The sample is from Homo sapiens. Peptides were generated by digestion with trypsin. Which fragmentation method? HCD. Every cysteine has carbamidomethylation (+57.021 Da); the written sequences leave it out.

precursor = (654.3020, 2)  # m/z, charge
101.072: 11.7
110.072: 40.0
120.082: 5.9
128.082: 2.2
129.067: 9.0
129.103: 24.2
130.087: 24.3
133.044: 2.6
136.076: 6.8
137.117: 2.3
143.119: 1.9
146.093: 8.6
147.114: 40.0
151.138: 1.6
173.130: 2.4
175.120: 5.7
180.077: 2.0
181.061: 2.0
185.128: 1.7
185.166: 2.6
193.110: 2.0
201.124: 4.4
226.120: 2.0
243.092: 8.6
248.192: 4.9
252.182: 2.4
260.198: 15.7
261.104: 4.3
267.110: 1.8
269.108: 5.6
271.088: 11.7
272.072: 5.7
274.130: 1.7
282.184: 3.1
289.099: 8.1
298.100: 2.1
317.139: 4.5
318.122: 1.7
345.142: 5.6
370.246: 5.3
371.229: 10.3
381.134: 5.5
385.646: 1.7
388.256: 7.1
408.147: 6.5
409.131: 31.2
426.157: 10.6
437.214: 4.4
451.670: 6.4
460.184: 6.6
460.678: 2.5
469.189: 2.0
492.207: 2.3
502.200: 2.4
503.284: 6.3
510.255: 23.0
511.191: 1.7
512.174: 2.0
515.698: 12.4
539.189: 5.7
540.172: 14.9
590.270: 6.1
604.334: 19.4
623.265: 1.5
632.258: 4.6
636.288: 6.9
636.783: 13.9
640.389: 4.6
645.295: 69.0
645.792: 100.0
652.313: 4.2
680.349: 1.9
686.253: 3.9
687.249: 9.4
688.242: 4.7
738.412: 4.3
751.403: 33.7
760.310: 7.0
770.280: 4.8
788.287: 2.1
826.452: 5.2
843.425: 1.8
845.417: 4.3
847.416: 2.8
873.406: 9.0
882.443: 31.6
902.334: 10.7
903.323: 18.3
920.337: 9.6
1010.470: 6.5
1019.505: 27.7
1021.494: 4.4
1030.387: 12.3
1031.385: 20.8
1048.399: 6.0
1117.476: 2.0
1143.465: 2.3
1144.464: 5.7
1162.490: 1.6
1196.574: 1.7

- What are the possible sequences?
  QCHMFTDQIK - 99%

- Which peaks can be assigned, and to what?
  parent-NH3²⁺ at 645.792; parent-H2O²⁺ at 645.295; y1 at 147.114; immonium H at 110.072; y6 at 751.403; y7 at 882.443; b3-NH3 at 409.131; y8 at 1019.505; y1-NH3 at 130.087; y1-H2O at 129.103; y8²⁺ at 510.255; b8-NH3 at 1031.385; y5 at 604.334; b7-NH3 at 903.323; y2 at 260.198; b4-NH3 at 540.172; b8-H2O²⁺ at 515.698; b8-H2O at 1030.387; b2-H2O at 271.088; a1 at 101.072; b7-H2O at 902.334; b3 at 426.157; y3-NH3 at 371.229; b7 at 920.337; b5-NH3 at 687.249; b2 at 289.099; y3 at 388.256; b3-H2O at 408.147; b7-H2O²⁺ at 451.670; y4 at 503.284; y9²⁺ at 590.270; b8 at 1048.399; immonium F at 120.082; b4-H2O at 539.189; b2-NH3 at 272.072; b9-NH3 at 1144.464; internal-HM at 269.108; internal-TDQ at 345.142; y3-H2O at 370.246; a2 at 261.104; b5-H2O at 686.253; immonium C(cam) at 133.044; b7²⁺ at 460.678; b9-H2O at 1143.465; internal-CH at 298.100; b6-NH3 at 788.287